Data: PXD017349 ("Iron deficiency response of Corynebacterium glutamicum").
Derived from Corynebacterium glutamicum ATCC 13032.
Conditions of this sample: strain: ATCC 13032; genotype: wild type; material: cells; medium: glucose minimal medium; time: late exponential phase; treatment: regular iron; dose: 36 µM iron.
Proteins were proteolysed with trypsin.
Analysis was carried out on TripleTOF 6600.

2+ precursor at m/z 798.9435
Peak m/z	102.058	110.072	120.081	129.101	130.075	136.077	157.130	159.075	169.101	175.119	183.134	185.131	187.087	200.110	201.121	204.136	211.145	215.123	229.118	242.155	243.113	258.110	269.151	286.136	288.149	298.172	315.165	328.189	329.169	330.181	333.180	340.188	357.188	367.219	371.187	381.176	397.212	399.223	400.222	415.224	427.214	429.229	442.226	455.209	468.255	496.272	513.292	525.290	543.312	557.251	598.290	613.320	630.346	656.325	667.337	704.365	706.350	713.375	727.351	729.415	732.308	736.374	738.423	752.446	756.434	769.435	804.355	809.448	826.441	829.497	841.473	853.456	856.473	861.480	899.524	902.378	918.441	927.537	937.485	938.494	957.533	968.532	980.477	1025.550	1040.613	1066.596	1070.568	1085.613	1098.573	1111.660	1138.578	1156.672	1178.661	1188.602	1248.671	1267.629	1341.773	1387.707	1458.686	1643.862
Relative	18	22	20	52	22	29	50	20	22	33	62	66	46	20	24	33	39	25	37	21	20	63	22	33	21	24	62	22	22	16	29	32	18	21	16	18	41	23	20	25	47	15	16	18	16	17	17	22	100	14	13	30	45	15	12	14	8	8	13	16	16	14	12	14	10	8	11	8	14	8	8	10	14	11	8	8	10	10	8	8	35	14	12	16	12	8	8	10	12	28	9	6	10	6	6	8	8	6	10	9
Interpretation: LAAGEVVDIVSPLEGK
P(correct): 99%
Mods: none | Molecular formula: C71H121N17O24 | Calculated mass: 1595.8770 Da | Explained intensity: 31% | Bond coverage: 8 of 15 | Protein match: PTS system mannose-specific EIIBCA component (ptsM, Q46072) | Residues: 526-541 | Protein's organism: Corynebacterium glutamicum | Order not fixed by the main ion series: L1-A2, A3-E5, D8-I9, P12-L13, G15-K16
Interpreted peaks: y1-18 = 129.101; b2 = 185.131; y2 = 204.136; internal AGE = 258.110; y3-18 = 315.165; internal EVV = 328.189; y3 = 333.180; internal PLE = 340.188; internal PLEG = 397.212; y4-17 = 429.229; b5 = 442.226; y5 = 543.312; y6-17 = 613.320; y6 = 630.346; y7 = 729.415; y9 = 957.533